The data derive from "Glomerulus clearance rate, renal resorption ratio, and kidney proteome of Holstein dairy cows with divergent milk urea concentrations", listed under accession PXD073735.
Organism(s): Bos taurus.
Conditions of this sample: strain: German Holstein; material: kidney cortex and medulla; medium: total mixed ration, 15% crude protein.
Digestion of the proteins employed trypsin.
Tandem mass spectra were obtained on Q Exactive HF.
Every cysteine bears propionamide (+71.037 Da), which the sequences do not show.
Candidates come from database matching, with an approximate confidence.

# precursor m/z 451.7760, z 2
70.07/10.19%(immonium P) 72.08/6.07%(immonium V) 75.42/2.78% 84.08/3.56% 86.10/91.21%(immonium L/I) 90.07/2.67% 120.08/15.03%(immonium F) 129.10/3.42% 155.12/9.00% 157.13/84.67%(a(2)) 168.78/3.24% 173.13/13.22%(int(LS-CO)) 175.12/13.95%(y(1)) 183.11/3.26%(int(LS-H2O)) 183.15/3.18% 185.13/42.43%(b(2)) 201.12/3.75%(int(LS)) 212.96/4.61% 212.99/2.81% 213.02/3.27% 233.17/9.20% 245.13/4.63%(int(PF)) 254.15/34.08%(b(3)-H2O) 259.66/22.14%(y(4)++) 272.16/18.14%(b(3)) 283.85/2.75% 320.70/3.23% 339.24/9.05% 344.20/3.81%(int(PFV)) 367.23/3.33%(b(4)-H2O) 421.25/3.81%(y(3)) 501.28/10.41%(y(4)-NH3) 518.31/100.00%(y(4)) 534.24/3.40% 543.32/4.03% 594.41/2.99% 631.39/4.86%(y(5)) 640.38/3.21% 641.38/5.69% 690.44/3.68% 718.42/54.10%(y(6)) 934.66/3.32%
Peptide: ALSIPFVR
Confidence: 99%
Mods: none | Elemental formula: C43H71N11O10 | Monoisotopic mass: 901.5385 Da | Bond coverage: 5 of 7 | Measured neutral mass: 901.537 Da | Order not shown by the fragments: A1-L2, F6-V7